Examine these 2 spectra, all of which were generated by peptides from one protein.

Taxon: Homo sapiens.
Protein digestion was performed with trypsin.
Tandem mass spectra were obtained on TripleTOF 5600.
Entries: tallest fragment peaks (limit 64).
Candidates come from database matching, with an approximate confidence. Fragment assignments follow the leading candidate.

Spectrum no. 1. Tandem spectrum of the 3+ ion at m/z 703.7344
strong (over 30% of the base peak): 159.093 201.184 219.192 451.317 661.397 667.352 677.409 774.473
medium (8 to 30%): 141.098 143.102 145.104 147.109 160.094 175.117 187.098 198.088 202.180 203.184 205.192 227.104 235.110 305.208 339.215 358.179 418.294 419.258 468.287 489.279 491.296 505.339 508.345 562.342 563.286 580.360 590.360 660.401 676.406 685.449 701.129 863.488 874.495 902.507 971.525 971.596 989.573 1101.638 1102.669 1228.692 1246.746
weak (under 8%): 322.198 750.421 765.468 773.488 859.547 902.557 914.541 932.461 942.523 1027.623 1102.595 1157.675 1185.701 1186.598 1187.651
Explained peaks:
451.317,y1
580.360,y2
677.409,y3
339.215,y3^2
863.488,y4
491.296,b1
590.360,b2
661.397,b3
774.473,b4
902.557,b5
989.573,b6
562.342,y2-18
1157.675,b8-18
1228.692,b9-18
227.104,internal PE
159.093,imm. W
Call: [iTRAQ8plex]-WVAIQSVSAWPEK[iTRAQ8plex] 0.99

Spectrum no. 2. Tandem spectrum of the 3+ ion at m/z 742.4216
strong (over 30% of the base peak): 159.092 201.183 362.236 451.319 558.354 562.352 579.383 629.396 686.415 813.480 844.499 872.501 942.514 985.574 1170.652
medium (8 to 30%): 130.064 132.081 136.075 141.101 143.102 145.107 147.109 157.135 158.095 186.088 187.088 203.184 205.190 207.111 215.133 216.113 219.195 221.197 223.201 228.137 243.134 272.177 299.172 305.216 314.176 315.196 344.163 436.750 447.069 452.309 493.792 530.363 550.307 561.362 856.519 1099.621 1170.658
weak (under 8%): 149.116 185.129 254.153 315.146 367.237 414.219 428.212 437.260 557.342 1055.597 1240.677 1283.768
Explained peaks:
451.319,y1
579.383,y2
813.480,y4
942.514,y5
1055.597,y6
1240.677,y8
362.236,b1
558.354,b3
629.396,b4
686.415,b5
872.501,b6
985.574,b7
1099.621,b8
1170.658,b9
562.352,y2-17
530.363,a3
844.499,a6
157.135,internal AL-28
185.129,internal AL
186.088,internal NA
228.137,internal IN
243.134,internal LE
299.172,internal INA
315.146,internal AGW
428.212,internal NALE
136.075,imm. Y
159.092,imm. W
305.216,intact tag
Call: [iTRAQ8plex]-GPVAGWINALEAYQK[iTRAQ8plex] 0.99

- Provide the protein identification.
  Cytosolic non-specific dipeptidase (CNDP2, Q96KP4).

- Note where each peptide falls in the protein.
  WVAIQSVSAWPEK (25-37), GPVAGWINALEAYQK (135-149).

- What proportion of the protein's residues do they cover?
  Covered: 28 of 475 residues = 6%.